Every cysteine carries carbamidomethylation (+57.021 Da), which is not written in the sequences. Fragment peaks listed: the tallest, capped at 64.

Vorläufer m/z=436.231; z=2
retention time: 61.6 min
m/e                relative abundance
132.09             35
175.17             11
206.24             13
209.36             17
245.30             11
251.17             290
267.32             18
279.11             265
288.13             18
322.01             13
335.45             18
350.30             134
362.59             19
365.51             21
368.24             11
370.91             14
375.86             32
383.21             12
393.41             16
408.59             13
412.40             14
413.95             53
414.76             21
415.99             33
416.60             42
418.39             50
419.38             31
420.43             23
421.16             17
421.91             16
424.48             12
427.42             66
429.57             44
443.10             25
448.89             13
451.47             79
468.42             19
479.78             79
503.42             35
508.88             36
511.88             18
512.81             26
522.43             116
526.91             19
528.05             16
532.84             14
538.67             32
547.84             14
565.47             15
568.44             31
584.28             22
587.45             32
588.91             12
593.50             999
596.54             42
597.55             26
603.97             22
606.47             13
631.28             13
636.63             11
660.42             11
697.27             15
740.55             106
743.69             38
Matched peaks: 451.47 (y3); 522.43 (y4); 593.50 (y5); 740.55 (y6); 279.11 (b2); 350.30 (b3); 584.28 (b5); 251.17 (a2); 427.42 (p-H2O^2)
ID: MFAAYLR (99%)
PTMs: none | Chemical formula: C41H62N10O9S | Matched intensity: 62% | Protein: Proline--tRNA ligase (proS, B5ZYN2) | Location: 177-183 | Species: Rhizobium leguminosarum | Neutral mass: 870.447 Da | Order not fixed by the main ion series: L6-R7

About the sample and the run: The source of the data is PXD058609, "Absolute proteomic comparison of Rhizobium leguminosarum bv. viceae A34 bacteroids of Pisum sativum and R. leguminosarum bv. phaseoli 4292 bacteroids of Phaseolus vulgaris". Bacteroid proteomes of near isogenic Rhizobium leguminosarum strains were compared between pea nodules (bv. viciae A34) and common bean nodules (bv. phaseoli 4292). Absolute protein abundance was measured with a Hi3 spike-in standard, using three biological replicates each run three times. Sample conditions: material: root nodule bacteroids. Protease for the digest: trypsin. Precursors were fragmented using CID; instrument: LTQ Orbitrap. The fragment scans are low resolution (about ±0.5 m/z).